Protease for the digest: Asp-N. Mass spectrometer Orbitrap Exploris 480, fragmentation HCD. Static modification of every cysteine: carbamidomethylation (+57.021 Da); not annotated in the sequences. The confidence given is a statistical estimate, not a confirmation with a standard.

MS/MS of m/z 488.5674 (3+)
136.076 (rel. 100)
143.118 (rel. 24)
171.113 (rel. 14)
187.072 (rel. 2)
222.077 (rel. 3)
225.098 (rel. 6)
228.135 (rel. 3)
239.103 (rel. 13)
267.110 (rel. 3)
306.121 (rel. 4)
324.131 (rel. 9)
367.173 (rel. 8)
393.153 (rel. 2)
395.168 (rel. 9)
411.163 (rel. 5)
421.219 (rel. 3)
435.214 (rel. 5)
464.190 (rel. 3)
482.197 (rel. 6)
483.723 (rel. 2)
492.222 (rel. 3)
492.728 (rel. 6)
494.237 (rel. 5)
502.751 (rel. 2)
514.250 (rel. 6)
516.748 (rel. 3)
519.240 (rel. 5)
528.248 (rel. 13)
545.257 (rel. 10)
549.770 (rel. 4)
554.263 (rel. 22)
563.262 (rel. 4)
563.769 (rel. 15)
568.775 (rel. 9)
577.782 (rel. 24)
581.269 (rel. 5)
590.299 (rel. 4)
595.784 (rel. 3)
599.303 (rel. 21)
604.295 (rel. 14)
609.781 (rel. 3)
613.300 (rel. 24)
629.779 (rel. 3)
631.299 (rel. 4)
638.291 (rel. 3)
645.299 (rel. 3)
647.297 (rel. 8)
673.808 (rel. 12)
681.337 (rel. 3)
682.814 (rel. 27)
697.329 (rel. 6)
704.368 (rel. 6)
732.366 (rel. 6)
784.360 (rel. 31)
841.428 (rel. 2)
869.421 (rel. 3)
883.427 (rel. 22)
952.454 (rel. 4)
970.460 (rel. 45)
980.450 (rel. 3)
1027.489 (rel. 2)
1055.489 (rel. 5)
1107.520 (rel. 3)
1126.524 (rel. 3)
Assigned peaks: 239.103 [y2]; 697.329 [y7]; 784.360 [y8]; 883.427 [y9]; 970.460 [y10]; 1107.520 [y11]; 554.263 [y11++]; 647.297 [y13++]; 682.814 [y14++]; 171.113 [b2]; 228.135 [b3]; 494.237 [b5]; 581.269 [b6]; 577.782 [b12++]; 613.300 [b13++]; 952.454 [y10-H2O]; 545.257 [y11-H2O++]; 609.781 [y12-H2O++]; 638.291 [y13-H2O++]; 673.808 [y14-H2O++]; 563.262 [b6-H2O]; 568.775 [b12-H2O++]; 604.295 [b13-H2O++]; 143.118 [a2]; 187.072 [internal GE]; 225.098 [internal HS]; 267.110 [internal EH]; 306.121 [internal GEH-H2O]; 324.131 [internal GEH]; 395.168 [internal AGEH]; 411.163 [internal GEHS]; 136.076 [immonium Y]
Proposed peptide: VAGEHSVSGRSSAYG
Confidence: 99%
Alternatives: n/a
Elemental formula: C60H94N20O23
Precursor mass error: +0.2 ppm
Explained intensity: 75%
Backbone bonds with an ion: 10 of 14
Peptide ends: one end was not made by the enzyme